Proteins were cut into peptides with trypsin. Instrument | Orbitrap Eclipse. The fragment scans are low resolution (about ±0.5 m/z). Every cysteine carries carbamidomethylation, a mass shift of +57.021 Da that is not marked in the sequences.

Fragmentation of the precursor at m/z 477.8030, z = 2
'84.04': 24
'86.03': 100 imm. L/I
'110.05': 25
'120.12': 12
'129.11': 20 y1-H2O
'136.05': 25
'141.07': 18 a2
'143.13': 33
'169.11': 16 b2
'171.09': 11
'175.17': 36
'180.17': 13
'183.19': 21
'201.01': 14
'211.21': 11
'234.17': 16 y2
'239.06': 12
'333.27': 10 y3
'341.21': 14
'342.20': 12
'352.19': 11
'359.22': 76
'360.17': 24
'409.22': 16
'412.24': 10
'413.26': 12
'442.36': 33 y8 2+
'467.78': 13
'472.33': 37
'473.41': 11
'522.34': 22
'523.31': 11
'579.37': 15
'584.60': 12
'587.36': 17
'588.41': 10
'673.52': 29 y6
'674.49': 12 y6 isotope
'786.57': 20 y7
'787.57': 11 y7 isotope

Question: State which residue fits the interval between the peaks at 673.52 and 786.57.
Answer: The gap is 113.05, which matches leucine or isoleucine (L/I), residue mass 113.08.

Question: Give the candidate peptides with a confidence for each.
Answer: APLLQVVSK
Posterior probability: 99%